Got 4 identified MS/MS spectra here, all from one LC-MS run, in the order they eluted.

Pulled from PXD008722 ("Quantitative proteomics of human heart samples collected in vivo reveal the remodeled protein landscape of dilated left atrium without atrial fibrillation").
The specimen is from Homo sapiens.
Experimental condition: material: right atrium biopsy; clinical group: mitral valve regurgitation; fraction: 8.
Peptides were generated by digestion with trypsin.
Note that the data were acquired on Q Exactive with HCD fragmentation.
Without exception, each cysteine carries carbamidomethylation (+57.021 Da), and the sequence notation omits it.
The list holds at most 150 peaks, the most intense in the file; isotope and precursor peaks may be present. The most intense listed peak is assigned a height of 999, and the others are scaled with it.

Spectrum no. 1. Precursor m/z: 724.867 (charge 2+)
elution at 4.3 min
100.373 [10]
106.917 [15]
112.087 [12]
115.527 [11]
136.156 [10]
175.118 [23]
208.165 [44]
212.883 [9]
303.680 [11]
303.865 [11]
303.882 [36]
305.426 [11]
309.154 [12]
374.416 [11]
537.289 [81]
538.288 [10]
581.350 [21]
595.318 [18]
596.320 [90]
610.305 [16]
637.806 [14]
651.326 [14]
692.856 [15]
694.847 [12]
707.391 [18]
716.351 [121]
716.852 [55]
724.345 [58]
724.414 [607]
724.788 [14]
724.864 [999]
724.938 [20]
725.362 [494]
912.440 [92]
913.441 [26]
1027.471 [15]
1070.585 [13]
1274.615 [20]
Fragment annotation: 112.09 is immonium R-NH3, 175.12 is y(1), 537.29 is b(4), 538.29 is b(4)+i, 637.81 is b(10)(2+), 651.33 is b(5), 716.35 is precursor-NH3(2+), 716.85 is precursor-NH3(2+)+i, 724.86 is precursor(2+), 725.36 is precursor(2+)+i, 912.44 is y(7), 913.44 is y(7)+i, 1027.47 is y(8), 1274.62 is b(10)
Candidates: {"RKHDNFPHNQR": "probable"}
PTMs: none | From protein: Translin-associated protein X (TSNAX, Q99598) | Order taken from the database: R1-H3, F6-Q10

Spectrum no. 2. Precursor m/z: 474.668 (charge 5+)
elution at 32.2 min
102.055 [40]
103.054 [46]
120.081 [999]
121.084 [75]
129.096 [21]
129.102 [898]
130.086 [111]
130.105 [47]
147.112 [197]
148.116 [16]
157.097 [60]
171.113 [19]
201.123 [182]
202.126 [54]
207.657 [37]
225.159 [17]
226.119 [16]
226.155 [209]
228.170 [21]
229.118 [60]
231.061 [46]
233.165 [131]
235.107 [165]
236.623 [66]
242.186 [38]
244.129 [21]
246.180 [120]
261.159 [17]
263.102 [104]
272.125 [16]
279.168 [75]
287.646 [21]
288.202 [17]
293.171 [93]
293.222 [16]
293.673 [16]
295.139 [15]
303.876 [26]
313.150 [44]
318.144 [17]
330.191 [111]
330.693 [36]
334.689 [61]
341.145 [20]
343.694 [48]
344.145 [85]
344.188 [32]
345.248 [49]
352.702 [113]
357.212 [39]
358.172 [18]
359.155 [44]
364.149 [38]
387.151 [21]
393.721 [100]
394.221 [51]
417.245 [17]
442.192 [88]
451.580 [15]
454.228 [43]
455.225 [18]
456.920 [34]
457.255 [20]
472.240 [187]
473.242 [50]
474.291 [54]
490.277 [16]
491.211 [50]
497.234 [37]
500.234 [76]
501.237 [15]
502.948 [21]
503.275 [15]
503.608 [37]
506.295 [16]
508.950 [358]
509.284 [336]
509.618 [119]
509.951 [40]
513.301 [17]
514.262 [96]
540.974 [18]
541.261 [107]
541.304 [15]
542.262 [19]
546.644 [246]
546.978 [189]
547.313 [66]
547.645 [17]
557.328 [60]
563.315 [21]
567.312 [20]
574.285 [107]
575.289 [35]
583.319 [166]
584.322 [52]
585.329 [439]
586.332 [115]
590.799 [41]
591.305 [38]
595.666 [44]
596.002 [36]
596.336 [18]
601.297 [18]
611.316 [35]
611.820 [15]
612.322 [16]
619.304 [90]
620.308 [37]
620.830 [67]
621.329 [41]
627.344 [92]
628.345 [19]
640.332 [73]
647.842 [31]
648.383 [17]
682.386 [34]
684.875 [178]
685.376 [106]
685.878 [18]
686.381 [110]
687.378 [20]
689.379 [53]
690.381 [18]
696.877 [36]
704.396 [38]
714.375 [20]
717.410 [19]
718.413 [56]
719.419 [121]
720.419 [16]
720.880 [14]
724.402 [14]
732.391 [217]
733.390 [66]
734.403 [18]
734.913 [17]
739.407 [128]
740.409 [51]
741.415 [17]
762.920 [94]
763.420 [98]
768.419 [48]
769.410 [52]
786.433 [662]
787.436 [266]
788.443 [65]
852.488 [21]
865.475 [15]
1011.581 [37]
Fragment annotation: 102.06 is immonium E, 120.08 is immonium F, 121.08 is immonium F+i, 129.10 is y(1)-H2O, 130.09 is y(1)-NH3, 130.11 is y(1)-H2O+i, 147.11 is y(1), 148.12 is y(1)+i, 157.10 is internal-GV, 171.11 is internal-LG, 201.12 is internal-DL-CO, 202.13 is internal-DL-CO+i, 225.16 is b(2)-NH3, 226.16 is internal-PK, 228.17 is y(2)-H2O, 229.12 is internal-DL, 231.06 is internal-DD, 233.17 is internal-LF-CO, 236.62 is b(4)(2+), 242.19 is b(2), 244.13 is internal-KD, 246.18 is y(2), 261.16 is internal-LF, 295.14 is internal-PSQ-H2O, 313.15 is internal-PSQ, 344.15 is internal-DDL, 345.25 is y(3), 357.21 is b(3), 358.17 is internal-KDN, 359.16 is internal-KDD, 393.72 is y(7)(2+), 394.22 is y(7)(2+)+i, 442.19 is internal-PSQE, 454.23 is b(4)-H2O, 455.23 is internal-KDNP, 456.92 is y(12)(3+), 457.26 is y(12)(3+)+i, 472.24 is b(4), 473.24 is b(4)+i, 491.21 is internal-DDLF, 506.30 is y(9)(2+), 508.95 is y(14)(3+), 509.28 is y(14)(3+)+i, 509.62 is y(14)(3+)+2i, 509.95 is y(14)(3+)+3i, 541.26 is internal-PSQEV, 542.26 is internal-PSQEV+i, 546.64 is y(15)(3+), 546.98 is y(15)(3+)+i, 547.31 is y(15)(3+)+2i, 547.65 is y(15)(3+)+3i, 557.33 is a(5), 563.32 is y(10)(2+), 567.31 is b(5)-H2O, 585.33 is b(5), 586.33 is b(5)+i, 595.67 is y(16)(3+), 596.00 is y(16)(3+)+i, 596.34 is y(16)(3+)+2i, 620.83 is y(11)(2+), 621.33 is y(11)(2+)+i, 640.33 is internal-PSQEVV, 684.88 is y(12)(2+), 685.38 is y(12)(2+)+i, 685.88 is y(12)(2+)+2i, 689.38 is y(6), 690.38 is y(6)+i, 704.40 is a(6), 714.38 is b(6)-H2O, 732.39 is b(6), 733.39 is b(6)+i, 734.40 is y(13)(2+), 762.92 is y(14)(2+), 763.42 is y(14)(2+)+i, 768.42 is y(7)-H2O, 769.41 is y(7)-NH3, 786.43 is y(7), 787.44 is y(7)+i, 788.44 is y(7)+2i, 1011.58 is y(9)
Candidates: {"LKDDLFLGVKDNPKPSQEVVK": "confident"}
PTMs: none | From protein: Histone-lysine N-methyltransferase SMYD1 (SMYD1, Q8NB12) | Order taken from the database: L1-K2, P13-K14, S16-E18

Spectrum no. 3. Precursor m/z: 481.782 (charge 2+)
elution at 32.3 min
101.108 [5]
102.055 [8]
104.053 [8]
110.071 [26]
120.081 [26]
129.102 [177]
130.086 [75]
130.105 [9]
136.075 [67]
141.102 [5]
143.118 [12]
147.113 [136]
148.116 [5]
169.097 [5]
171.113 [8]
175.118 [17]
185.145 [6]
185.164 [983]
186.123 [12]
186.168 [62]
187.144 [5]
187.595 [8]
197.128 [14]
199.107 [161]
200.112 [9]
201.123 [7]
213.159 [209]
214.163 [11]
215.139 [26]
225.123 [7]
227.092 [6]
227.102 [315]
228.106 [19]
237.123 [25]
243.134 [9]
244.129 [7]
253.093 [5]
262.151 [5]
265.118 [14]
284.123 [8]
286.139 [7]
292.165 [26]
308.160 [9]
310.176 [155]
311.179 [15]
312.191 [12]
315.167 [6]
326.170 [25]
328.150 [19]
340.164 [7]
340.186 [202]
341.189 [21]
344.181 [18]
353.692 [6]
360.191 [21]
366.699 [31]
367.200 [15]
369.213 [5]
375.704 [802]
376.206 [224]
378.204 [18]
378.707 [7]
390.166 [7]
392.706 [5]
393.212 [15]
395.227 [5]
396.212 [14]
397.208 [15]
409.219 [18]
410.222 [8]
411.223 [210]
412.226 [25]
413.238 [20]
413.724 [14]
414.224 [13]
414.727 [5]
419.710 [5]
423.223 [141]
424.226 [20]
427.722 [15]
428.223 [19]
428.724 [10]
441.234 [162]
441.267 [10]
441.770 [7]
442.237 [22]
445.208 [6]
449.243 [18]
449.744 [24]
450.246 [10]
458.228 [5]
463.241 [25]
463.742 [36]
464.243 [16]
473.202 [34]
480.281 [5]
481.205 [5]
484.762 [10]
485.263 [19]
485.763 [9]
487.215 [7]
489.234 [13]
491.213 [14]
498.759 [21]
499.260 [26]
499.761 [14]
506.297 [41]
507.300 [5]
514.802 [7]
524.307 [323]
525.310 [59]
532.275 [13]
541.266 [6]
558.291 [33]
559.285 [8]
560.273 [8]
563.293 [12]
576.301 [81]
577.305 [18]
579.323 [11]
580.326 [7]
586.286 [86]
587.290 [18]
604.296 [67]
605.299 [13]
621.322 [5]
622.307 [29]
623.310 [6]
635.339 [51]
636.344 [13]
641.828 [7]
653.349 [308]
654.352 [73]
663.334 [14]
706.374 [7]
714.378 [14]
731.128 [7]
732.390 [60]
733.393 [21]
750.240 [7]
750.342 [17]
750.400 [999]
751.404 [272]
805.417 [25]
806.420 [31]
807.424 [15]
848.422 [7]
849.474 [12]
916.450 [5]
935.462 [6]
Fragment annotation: 101.11 is immonium K, 102.06 is immonium E, 129.10 is y(1)-H2O, 130.09 is y(1)-NH3, 130.11 is y(1)-H2O+i, 136.08 is immonium Y, 147.11 is y(1), 148.12 is y(1)+i, 185.16 is a(2), 186.17 is a(2)+i, 187.14 is internal-LT-CO, 197.13 is internal-VP, 199.11 is internal-PE-CO, 200.11 is internal-PE-CO+i, 213.16 is b(2), 214.16 is b(2)+i, 215.14 is internal-LT, 225.12 is internal-EL-H2O, 227.10 is internal-PE, 228.11 is internal-PE+i, 237.12 is internal-TY-CO, 243.13 is internal-EL, 265.12 is internal-TY, 292.17 is y(2)-H2O, 308.16 is internal-VPE-H2O, 310.18 is y(2), 311.18 is y(2)+i, 326.17 is internal-VPE, 340.19 is internal-PEL, 341.19 is internal-PEL+i, 344.18 is internal-ELT, 360.19 is internal-LTY-H2O, 366.70 is y(6)-H2O(2+), 367.20 is y(6)-H2O(2+)+i, 375.70 is y(6)(2+), 376.21 is y(6)(2+)+i, 378.20 is internal-LTY, 393.21 is y(3)-H2O, 411.22 is y(3), 412.23 is y(3)+i, 441.23 is internal-PELT, 442.24 is internal-PELT+i, 506.30 is y(4)-H2O, 507.30 is y(4)-H2O+i, 524.31 is y(4), 525.31 is y(4)+i, 604.30 is internal-PELTY, 605.30 is internal-PELTY+i, 635.34 is y(5)-H2O, 636.34 is y(5)-H2O+i, 653.35 is y(5), 654.35 is y(5)+i, 732.39 is y(6)-H2O, 733.39 is y(6)-H2O+i, 750.40 is y(6), 751.40 is y(6)+i, 849.47 is y(7)
Candidates: {"LVPELTYK": "confident"}
PTMs: none | From protein: Titin (TTN, Q8WZ42) | Order taken from the database: none
Another precursor seems to contribute: LGDLGPSFR, charge 2, m/z 481.26; its peaks: 171.11 is b(2), 175.12 is y(1), 286.14 is b(3), 409.22 is y(3), 563.29 is y(5), 848.42 is y(8)

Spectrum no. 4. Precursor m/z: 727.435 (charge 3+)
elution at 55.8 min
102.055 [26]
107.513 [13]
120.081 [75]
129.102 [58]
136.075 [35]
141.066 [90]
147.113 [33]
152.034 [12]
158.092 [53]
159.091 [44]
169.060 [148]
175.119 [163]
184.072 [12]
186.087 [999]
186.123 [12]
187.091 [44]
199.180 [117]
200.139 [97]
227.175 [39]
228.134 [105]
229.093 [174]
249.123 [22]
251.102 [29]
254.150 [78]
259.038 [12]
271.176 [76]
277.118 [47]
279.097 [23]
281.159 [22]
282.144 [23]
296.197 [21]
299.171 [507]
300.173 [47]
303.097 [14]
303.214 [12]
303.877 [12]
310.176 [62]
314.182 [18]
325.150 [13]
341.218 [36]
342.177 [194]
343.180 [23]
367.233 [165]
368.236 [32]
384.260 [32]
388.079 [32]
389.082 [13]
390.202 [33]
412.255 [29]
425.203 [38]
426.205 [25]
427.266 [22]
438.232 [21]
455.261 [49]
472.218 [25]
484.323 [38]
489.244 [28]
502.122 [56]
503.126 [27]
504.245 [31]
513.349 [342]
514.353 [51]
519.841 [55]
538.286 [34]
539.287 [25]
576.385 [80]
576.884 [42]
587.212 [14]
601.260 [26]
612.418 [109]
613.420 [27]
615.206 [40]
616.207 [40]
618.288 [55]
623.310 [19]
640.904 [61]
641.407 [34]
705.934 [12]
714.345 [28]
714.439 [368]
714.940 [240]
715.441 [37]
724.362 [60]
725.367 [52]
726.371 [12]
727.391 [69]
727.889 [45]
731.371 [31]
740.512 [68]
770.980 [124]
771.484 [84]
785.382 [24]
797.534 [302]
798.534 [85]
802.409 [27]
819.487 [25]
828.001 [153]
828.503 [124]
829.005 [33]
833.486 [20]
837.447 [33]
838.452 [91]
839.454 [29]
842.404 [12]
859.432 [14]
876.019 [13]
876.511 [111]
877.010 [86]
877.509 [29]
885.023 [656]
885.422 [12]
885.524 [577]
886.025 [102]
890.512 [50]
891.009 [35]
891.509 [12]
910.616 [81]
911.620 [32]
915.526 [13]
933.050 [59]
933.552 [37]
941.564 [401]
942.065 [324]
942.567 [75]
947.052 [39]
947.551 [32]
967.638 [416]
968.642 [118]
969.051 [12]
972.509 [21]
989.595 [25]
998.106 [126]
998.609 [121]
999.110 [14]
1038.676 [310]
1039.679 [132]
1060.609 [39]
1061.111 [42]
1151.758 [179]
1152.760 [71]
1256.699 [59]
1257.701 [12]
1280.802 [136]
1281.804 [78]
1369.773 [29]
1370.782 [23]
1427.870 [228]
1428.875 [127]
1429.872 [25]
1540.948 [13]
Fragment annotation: 102.06 is immonium E, 120.08 is immonium F, 158.09 is a(2), 169.06 is b(2)-NH3, 175.12 is y(1), 186.09 is b(2), 186.12 is internal-GK, 187.09 is b(2)+i, 199.18 is internal-LI-CO, 200.14 is y(3)-NH3(2+), 227.18 is internal-LI, 228.13 is internal-NL, 229.09 is internal-NN, 249.12 is internal-FE-CO, 271.18 is a(3), 277.12 is internal-FE, 281.16 is b(3)-H2O, 282.14 is b(3)-NH3, 299.17 is b(3), 300.17 is b(3)+i, 303.21 is y(2), 341.22 is internal-NLI, 342.18 is internal-INN, 343.18 is internal-INN+i, 384.26 is a(4), 390.20 is internal-IFE, 412.26 is b(4), 455.26 is internal-NLIN, 484.32 is y(9)(2+), 489.24 is internal-NNIF, 504.25 is internal-NIFE, 513.35 is y(4), 514.35 is y(4)+i, 519.84 is y(10)(2+), 576.39 is y(11)(2+), 576.88 is y(11)(2+)+i, 612.42 is y(5), 613.42 is y(5)+i, 623.31 is b(6)-NH3, 640.90 is y(12)(2+), 641.41 is y(12)(2+)+i, 714.44 is y(13)(2+), 714.94 is y(13)(2+)+i, 715.44 is y(13)(2+)+2i, 740.51 is y(6), 770.98 is y(14)(2+), 771.48 is y(14)(2+)+i, 797.53 is y(7), 798.53 is y(7)+i, 819.49 is y(15)-NH3(2+), 828.00 is y(15)(2+), 828.50 is y(15)(2+)+i, 829.01 is y(15)(2+)+2i, 876.02 is y(16)-H2O(2+), 876.51 is y(16)-NH3(2+), 877.01 is y(16)-NH3(2+)+i, 877.51 is y(16)-NH3(2+)+2i, 885.02 is y(16)(2+), 885.52 is y(16)(2+)+i, 886.03 is y(16)(2+)+2i, 910.62 is y(8), 911.62 is y(8)+i, 933.05 is y(17)-NH3(2+), 933.55 is y(17)-NH3(2+)+i, 941.56 is y(17)(2+), 942.07 is y(17)(2+)+i, 942.57 is y(17)(2+)+2i, 967.64 is y(9), 968.64 is y(9)+i, 989.60 is y(18)-NH3(2+), 998.11 is y(18)(2+), 998.61 is y(18)(2+)+i, 999.11 is y(18)(2+)+2i, 1038.68 is y(10), 1039.68 is y(10)+i, 1151.76 is y(11), 1152.76 is y(11)+i, 1280.80 is y(12), 1281.80 is y(12)+i, 1427.87 is y(13), 1428.88 is y(13)+i, 1429.87 is y(13)+2i, 1540.95 is y(14)
Candidates: {"ANLINNIFELAGLGKVPLKR": "confident"}
PTMs: none | From protein: Leucyl-cystinyl aminopeptidase (LNPEP, Q9UIQ6) | Order taken from the database: A1-N2, P17-L18